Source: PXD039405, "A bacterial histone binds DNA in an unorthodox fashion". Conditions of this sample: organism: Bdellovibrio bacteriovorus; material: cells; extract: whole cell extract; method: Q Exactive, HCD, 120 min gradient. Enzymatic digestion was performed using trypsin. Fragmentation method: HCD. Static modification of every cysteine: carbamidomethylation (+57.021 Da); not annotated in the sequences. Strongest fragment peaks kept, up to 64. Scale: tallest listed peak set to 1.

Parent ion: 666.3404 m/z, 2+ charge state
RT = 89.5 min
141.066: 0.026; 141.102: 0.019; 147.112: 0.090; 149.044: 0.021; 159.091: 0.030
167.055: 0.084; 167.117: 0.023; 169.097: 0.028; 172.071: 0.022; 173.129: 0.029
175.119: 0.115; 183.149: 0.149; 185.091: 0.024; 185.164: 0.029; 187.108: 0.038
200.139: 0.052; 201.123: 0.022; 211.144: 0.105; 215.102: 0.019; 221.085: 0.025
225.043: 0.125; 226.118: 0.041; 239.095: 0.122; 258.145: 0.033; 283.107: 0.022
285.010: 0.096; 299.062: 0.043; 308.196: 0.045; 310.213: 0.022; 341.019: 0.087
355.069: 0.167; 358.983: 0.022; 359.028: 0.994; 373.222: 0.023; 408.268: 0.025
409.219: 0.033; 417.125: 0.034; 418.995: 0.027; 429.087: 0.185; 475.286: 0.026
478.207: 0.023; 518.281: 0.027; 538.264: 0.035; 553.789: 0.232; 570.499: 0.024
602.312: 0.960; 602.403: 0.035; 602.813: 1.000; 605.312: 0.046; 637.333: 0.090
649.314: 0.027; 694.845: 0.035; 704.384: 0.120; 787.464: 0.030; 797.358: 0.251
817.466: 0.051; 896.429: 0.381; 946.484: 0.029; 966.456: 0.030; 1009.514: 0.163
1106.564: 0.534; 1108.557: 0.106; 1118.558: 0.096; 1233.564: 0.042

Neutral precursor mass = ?
1330.666 Da, calculated as (m/z − 1.00728) × 2.

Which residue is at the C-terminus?
R, that is, arginine.

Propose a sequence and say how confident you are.
GAPPIVCVEYAR (99%)

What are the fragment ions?
mz,ion
175.119,y1
226.118,b3
308.196,int. PPI
310.213,int. PIV
409.219,y3
538.264,y4
553.789,y9²⁺
602.312,y10²⁺
602.813,y10²⁺ iso1
637.333,y5
797.358,y6
896.429,y7
1009.514,y8
1106.564,y9

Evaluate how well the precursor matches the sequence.
The theoretical m/z is 666.3425, which gives an error of -3.1 ppm.

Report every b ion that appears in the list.
b3.

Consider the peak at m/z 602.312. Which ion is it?
The peak at m/z 602.312 comes from y10²⁺, that is, the last 10 residues (PPIVCVEYAR), charge 2+.

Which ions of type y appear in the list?
y1, y3, y4, y5, y6, y7, y8, y9 and y10.